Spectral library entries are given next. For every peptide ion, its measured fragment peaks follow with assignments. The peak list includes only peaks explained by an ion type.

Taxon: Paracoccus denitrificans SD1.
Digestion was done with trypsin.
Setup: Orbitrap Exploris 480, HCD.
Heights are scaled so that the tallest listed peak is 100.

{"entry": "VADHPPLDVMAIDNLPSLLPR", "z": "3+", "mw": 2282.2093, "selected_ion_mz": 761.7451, "data": {"157.133": [3, "int(AI-CO)"], "175.119": [5, "y1"], "185.092": [3, "int(PS)"], "185.128": [3, "int(AI)"], "230.077": [4, "int(DN)"], "255.145": [3, "y2-NH3"], "272.171": [14, "y2"], "300.156": [4, "int(AID)"], "341.716": [11, "y6^2"], "343.161": [6, "int(IDN)"], "385.255": [5, "y3"], "414.200": [3, "int(AIDN)"], "423.207": [5, "b8^2"], "472.745": [5, "b9^2"], "498.339": [4, "y4"], "538.265": [4, "b10^2"], "573.784": [8, "b11^2"], "585.373": [8, "y5"], "682.424": [100, "y6"], "795.508": [7, "y7"], "801.405": [6, "b15^2"], "845.413": [14, "b8"], "909.553": [12, "y8"], "944.485": [24, "b9"], "1007.554": [7, "y9-NH3"], "1024.580": [22, "y9"], "1075.525": [14, "b10"], "1120.632": [3, "y10-NH3"], "1137.667": [5, "y10"], "1146.561": [29, "b11"], "1208.704": [3, "y11"], "1259.641": [4, "b12"], "1374.672": [3, "b13"], "1488.725": [4, "b14"], "1601.795": [4, "b15"]}}
Conf.: 0.99

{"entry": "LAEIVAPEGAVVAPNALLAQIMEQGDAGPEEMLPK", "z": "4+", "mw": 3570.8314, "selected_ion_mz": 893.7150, "data": {"283.139": [36, "int(APN)"], "313.186": [20, "int(LAQ)"], "314.170": [77, "b3"], "357.249": [23, "y3"], "396.225": [26, "int(PNAL)"], "399.259": [24, "a4"], "413.241": [26, "int(AEIV)"], "422.218": [25, "y7^2"], "427.255": [37, "b4"], "454.233": [24, "int(PEGAV)"], "509.306": [20, "int(PNALL)"], "526.329": [45, "b5"], "553.299": [21, "int(PEGAVV)"], "580.346": [36, "int(PNALLA)"], "597.363": [65, "b6"], "843.431": [45, "y7"], "880.481": [23, "b9"], "900.452": [100, "y8"], "951.513": [79, "b10"], "971.487": [49, "y9"], "1050.587": [63, "b11"], "1086.513": [28, "y10"], "1143.537": [90, "y11"], "1149.644": [19, "b12"], "1220.688": [28, "b13"], "1254.577": [22, "y12-NH3"], "1271.592": [26, "y12"], "1400.638": [36, "y13"], "1531.672": [50, "y14"], "1843.840": [18, "y17"]}}
Conf.: 0.99

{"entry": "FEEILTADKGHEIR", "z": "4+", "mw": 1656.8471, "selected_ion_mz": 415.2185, "data": {"120.081": [100, "immonium F"], "145.097": [11, "int(TA-CO)"], "173.092": [7, "int(TA)"], "175.119": [14, "y1"], "187.144": [6, "int(LT-CO)"], "197.128": [10, "int(LT-H2O)"], "215.139": [20, "int(LT)"], "244.129": [6, "int(DK)"], "249.123": [30, "a2"], "259.092": [9, "int(EE)"], "277.118": [32, "b2"], "288.203": [23, "y2"], "370.214": [24, "y6^2"], "406.160": [44, "b3"], "417.246": [10, "y3"], "427.727": [20, "y7^2"], "463.246": [44, "y8^2"], "504.766": [7, "y9-H2O^2"], "513.770": [66, "y9^2"], "519.248": [13, "b4"], "554.304": [11, "y4"], "561.307": [9, "y10-H2O^2"], "570.311": [27, "y10^2"], "611.326": [42, "y5"], "618.337": [17, "y11-NH3^2"], "854.447": [12, "y7"]}}
Conf.: 0.99

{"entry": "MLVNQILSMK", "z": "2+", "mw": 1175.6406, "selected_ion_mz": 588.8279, "data": {"84.045": [7, "immonium Q-NH3"], "84.081": [6, "immonium K-NH3"], "86.097": [49, "immonium L/I"], "101.071": [6, "immonium Q"], "104.053": [27, "immonium M"], "129.102": [6, "y1-H2O"], "130.086": [3, "y1-NH3"], "147.113": [13, "y1"], "214.119": [3, "int(VN)"], "217.137": [100, "a2"], "243.108": [8, "int(NQ)"], "245.132": [52, "b2"], "278.154": [3, "y2"], "342.176": [7, "int(VNQ)"], "344.199": [3, "b3"], "356.191": [10, "int(NQI)"], "365.186": [17, "y3"], "478.270": [18, "y4"], "591.353": [11, "y5"], "719.405": [7, "y6"], "833.454": [36, "y7"], "932.522": [43, "y8"], "1045.607": [10, "y9"]}}
Conf.: 0.99

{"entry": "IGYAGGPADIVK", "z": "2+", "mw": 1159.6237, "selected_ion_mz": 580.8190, "data": {"86.097": [68, "immonium L/I"], "129.102": [9, "y1-H2O"], "136.076": [100, "immonium Y"], "147.113": [10, "y1"], "171.113": [10, "b2"], "186.087": [10, "int(AGG)"], "193.097": [6, "int(GY-CO)"], "201.123": [11, "int(DI-CO)"], "207.113": [12, "int(YA-CO)"], "221.092": [8, "int(GY)"], "229.118": [9, "int(DI)"], "229.154": [9, "y2-NH3"], "235.108": [9, "int(YA)"], "292.129": [6, "int(GYA)"], "334.176": [17, "b3"], "642.380": [6, "y6"], "699.402": [8, "y7"], "756.424": [46, "y8"], "827.461": [33, "y9"], "990.530": [7, "y10"], "1047.546": [22, "y11"]}}
Conf.: 0.99